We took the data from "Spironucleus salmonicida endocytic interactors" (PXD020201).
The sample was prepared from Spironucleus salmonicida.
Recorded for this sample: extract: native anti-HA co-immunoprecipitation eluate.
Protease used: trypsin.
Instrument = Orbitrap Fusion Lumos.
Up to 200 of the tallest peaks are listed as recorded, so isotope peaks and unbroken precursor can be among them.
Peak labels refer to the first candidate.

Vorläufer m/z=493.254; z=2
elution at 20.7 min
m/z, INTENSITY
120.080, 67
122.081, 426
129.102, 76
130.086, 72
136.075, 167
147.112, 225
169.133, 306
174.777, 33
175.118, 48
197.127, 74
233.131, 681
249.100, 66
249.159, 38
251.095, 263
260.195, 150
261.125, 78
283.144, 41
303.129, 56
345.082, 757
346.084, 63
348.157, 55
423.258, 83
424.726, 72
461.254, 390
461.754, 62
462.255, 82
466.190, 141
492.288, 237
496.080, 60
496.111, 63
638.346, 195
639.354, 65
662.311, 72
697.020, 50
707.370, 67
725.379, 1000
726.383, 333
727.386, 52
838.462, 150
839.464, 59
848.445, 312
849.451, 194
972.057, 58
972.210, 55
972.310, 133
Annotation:
147.112: y1
260.195: y2
423.258: y3
638.346: y5
725.379: y6
838.462: y7
261.125: b2
348.157: b3
129.102: y1-H2O
130.086: y1-NH3
707.370: y6-H2O
197.127: b2-CH4SO
662.311: b6-CH4SO
233.131: a2
461.254: p-CH4SO++
303.129: internal STN
466.190: internal STNY
136.075: imm(Y)
461.754: p-CH4SO++ isotope
639.354: y5 isotope
726.383: y6 isotope
727.386: y6 2nd isotope
839.464: y7 isotope
Proposed sequence: M[Oxidation]LSTNYLK
Probability: 99%
PTMs: oxidation on M1; Molecular formula: C43H72N10O14S; Calculated mass: 984.4950 Da; Source protein: SNF2 family chromodomain helicase-DNA-binding protein (SS50377_12970, V6M1F1)